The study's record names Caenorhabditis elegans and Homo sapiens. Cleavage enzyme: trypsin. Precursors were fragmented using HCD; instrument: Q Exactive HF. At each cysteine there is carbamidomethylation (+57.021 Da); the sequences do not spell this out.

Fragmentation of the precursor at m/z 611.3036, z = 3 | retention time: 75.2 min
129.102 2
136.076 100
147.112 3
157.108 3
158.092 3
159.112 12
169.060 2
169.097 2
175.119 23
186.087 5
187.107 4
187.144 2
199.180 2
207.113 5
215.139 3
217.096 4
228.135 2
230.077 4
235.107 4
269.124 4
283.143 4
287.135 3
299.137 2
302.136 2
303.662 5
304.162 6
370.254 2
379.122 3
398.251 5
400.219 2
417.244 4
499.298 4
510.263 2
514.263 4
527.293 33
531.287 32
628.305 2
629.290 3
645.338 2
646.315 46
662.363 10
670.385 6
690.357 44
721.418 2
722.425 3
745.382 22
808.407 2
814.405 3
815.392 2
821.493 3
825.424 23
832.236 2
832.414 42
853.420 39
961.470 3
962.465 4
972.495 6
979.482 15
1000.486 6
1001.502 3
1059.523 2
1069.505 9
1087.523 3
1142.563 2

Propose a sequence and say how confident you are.
RQIEYYFSVDNLER 0.99

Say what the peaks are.
136.076 = imm. Y; 157.108 = y1-H2O+; 158.092 = y1-NH3+; 159.112 = internal-SV-CO; 169.097 = internal-SV-H2O; 175.119 = y1+; 187.107 = internal-SV; 207.113 = internal-FS-CO; 217.096 = internal-FS-H2O; 228.135 = internal-NL; 230.077 = internal-DN; 235.107 = internal-FS; 287.135 = y2-NH3+; 302.136 = internal-SVD; 304.162 = y2+; 370.254 = a3+; 398.251 = b3+; 400.219 = y3-NH3+; 417.244 = y3+; 499.298 = a4+; 510.263 = b4-NH3+; 514.263 = y4-NH3+; 527.293 = b4+; 531.287 = y4+; 628.305 = y5-H2O+; 629.290 = y5-NH3+; 646.315 = y5+; 662.363 = a5+; 690.357 = b5+; 745.382 = y6+; 814.405 = y7-H2O+; 815.392 = y7-NH3+; 825.424 = a6+; 832.414 = y7+; 853.420 = b6+; 961.470 = y8-H2O+; 962.465 = y8-NH3+; 972.495 = a7+; 979.482 = y8+; 1000.486 = b7+; 1059.523 = a8+; 1069.505 = b8-H2O+; 1087.523 = b8+

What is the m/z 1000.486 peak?
Peak at m/z 1000.486, assigned b7+: the first 7 residues (RQIEYYF), charge 1+.

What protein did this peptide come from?
La-related protein 1 (LARP1, Q6PKG0, Homo sapiens), residues 409 to 422.

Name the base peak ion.
That's imm. Y at m/z 136.076, in other words the immonium ion of tyrosine.